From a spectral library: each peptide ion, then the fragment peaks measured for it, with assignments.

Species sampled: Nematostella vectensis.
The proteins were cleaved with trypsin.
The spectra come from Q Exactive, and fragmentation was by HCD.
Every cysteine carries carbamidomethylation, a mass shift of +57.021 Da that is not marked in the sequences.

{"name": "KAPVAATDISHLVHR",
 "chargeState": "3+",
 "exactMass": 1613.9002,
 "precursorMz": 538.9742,
 "mz": [120.08, 123.03, 129.10, 155.12, 160.88, 169.10, 169.13, 175.12, 182.13, 183.11, 197.13, 200.14, 268.17, 300.09, 312.18, 331.20, 338.18, 339.20, 359.16, 374.71, 383.77, 411.25, 431.26, 472.60, 488.77, 521.26, 524.33, 533.63, 555.27, 574.81, 601.33, 610.33, 659.87, 661.39, 699.89, 708.39, 743.91, 748.42, 754.40, 850.36, 861.50, 976.53, 1045.55, 1077.59, 1104.61, 1148.61, 1219.66],
 "rel_int": [17, 3, 100, 6, 3, 5, 46, 28, 3, 6, 22, 11, 24, 2, 11, 4, 3, 11, 4, 6, 3, 19, 5, 45, 4, 3, 16, 3, 4, 6, 6, 67, 18, 11, 7, 49, 16, 22, 5, 3, 6, 7, 3, 6, 3, 4, 6],
 "assignment": ["", "", "", "", "", "internal AP", "internal PV-28", "y1", "b2-18", "b2-17", "internal PV", "b2", "internal APV", "", "y2", "y5^2+", "internal ISH", "internal APVA", "internal AATD", "y6^2+", "", "y3", "y7^2+", "y13^3+", "y8^2+", "", "y4", "", "", "y10^2+", "y11-18^2+", "y11^2+", "y12^2+", "y5", "y13-17^2+", "y13^2+", "y14^2+", "y6", "b8", "", "y7", "y8", "", "y9", "", "y10", "y11"]}
ID confidence: secure

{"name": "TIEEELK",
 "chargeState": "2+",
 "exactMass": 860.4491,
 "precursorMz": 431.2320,
 "mz": [72.08, 73.30, 73.31, 74.06, 84.04, 84.08, 86.10, 97.93, 101.07, 102.06, 120.08, 129.10, 130.09, 136.08, 142.12, 143.12, 147.11, 159.09, 159.11, 169.13, 187.14, 187.16, 197.13, 215.14, 241.08, 243.13, 259.09, 260.20, 370.12, 371.23, 380.71, 388.13, 389.24, 518.28, 629.31, 647.32, 760.41],
 "rel_int": [2, 4, 6, 12, 6, 5, 23, 1, 9, 3, 2, 8, 3, 4, 3, 3, 7, 1, 1, 3, 100, 1, 2, 10, 3, 3, 2, 13, 4, 3, 2, 6, 3, 4, 7, 24, 2],
 "assignment": ["", "", "", "a1", "immonium E-18", "immonium K-17", "immonium L/I", "", "", "immonium E", "", "y1-18", "y1-17", "", "", "", "y1", "", "", "", "a2", "", "b2-18", "b2", "internal EE-18", "internal IE", "internal EE", "y2", "internal EEE-18", "y3-18", "y6^2+", "internal EEE", "y3", "y4", "y5-18", "y5", "y6"]}
ID confidence: secure

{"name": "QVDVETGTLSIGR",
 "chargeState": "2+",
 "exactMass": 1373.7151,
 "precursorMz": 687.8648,
 "mz": [101.07, 104.05, 110.07, 120.08, 129.07, 129.10, 130.09, 132.08, 136.08, 147.11, 155.12, 159.09, 175.12, 182.13, 183.11, 187.09, 187.11, 200.14, 210.12, 211.11, 228.13, 229.12, 232.14, 235.11, 248.07, 260.14, 263.10, 288.13, 302.10, 325.15, 326.13, 329.13, 343.16, 345.23, 347.14, 391.24, 397.21, 424.22, 425.20, 432.26, 442.24, 478.27, 545.34, 553.26, 602.25, 620.34, 630.26, 632.34, 646.39, 678.86, 703.41, 719.41, 743.33, 784.43, 804.46, 835.40, 835.89, 897.52, 915.49, 932.53, 933.50, 1031.59, 1032.57, 1147.59],
 "rel_int": [16, 11, 30, 30, 33, 55, 16, 21, 28, 25, 10, 15, 18, 49, 59, 17, 29, 94, 24, 24, 29, 9, 23, 14, 11, 49, 11, 25, 13, 40, 30, 22, 28, 10, 15, 13, 44, 21, 24, 32, 12, 13, 16, 12, 9, 32, 16, 51, 15, 100, 56, 14, 16, 21, 88, 11, 10, 11, 20, 12, 93, 10, 29, 88],
 "assignment": ["a1", "", "", "", "", "", "", "", "", "", "", "", "y1", "", "", "", "", "a2", "b2-18", "b2-17", "b2", "internal VE", "y2", "", "", "", "", "", "", "b3-18", "b3-17", "", "b3", "y3", "", "", "", "b4-18", "b4-17", "y4", "", "", "y5", "b5-18", "", "", "", "", "y6", "p-18^2+", "y7", "", "", "", "y8", "", "", "", "y9-18", "", "y9", "", "y10", "y11"]}
ID confidence: secure

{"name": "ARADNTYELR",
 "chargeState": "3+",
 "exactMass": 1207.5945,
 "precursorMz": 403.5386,
 "mz": [84.04, 86.06, 86.10, 87.06, 97.94, 102.06, 107.05, 112.09, 116.07, 119.05, 131.08, 136.08, 158.09, 175.12, 202.09, 211.12, 215.14, 219.11, 228.15, 237.12, 265.12, 271.18, 274.63, 283.14, 283.64, 288.20, 290.66, 292.15, 292.64, 293.11, 299.18, 303.67, 306.15, 306.64, 344.72, 351.20, 351.53, 352.16, 355.20, 363.86, 364.20, 365.17, 365.67, 373.68, 374.17, 374.20, 374.54, 399.24, 413.25, 414.21, 417.25, 477.77, 511.23, 517.78, 526.29, 528.25, 541.35, 568.28, 580.31, 585.27, 601.30, 611.29, 612.29, 629.30],
 "rel_int": [9, 19, 3, 3, 4, 6, 2, 3, 2, 3, 11, 100, 12, 41, 10, 13, 6, 2, 4, 6, 2, 8, 4, 3, 22, 68, 6, 11, 8, 4, 2, 3, 7, 3, 3, 3, 4, 3, 11, 8, 3, 10, 2, 9, 5, 13, 14, 18, 11, 29, 80, 11, 3, 2, 27, 47, 2, 11, 43, 9, 13, 11, 3, 22],
 "assignment": ["immonium E-18", "", "immonium L/I", "immonium N", "", "immonium E", "", "immonium R-17", "", "", "", "immonium Y", "y1-17", "y1", "", "b2-17", "", "", "b2", "internal TY-28", "internal TY", "y2-17", "", "", "", "y2", "y4^2+", "", "", "internal YE", "b3", "", "b6-18^2+", "b6-17^2+", "", "", "", "", "", "", "", "", "", "", "", "", "", "y3-18", "", "b4", "y3", "", "b5-17", "", "", "b5", "", "", "y4", "", "a6", "b6-18", "", "b6"]}
ID confidence: secure